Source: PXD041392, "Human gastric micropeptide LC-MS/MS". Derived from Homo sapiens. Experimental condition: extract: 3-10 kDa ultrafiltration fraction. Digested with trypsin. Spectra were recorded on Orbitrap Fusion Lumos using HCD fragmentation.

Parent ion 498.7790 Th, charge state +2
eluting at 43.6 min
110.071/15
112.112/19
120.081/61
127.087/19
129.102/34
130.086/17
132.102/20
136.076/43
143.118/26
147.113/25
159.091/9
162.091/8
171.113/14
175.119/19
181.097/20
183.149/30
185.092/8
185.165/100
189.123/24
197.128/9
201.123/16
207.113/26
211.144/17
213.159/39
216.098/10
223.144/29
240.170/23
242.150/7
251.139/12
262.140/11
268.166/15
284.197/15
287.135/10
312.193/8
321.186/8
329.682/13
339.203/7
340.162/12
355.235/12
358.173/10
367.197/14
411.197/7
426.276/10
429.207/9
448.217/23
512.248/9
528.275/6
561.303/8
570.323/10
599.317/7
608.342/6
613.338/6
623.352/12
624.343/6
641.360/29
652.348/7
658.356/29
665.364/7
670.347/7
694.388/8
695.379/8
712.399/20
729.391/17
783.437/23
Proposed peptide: [+26.0157]-QLAPIWDK
Certainty: more likely than not, 80%
Marked peaks: 127.09: a1 | 129.10: y1-18 | 130.09: y1-17 | 147.11: y1 | 159.09: imm W | 240.17: a2 | 251.14: b2-17 | 262.14: y2 | 268.17: b2 | 329.68: y5(2+) | 339.20: b3 | 448.22: y3 | 512.25: int PIWD | 561.30: y4 | 658.36: y5 | 729.39: y6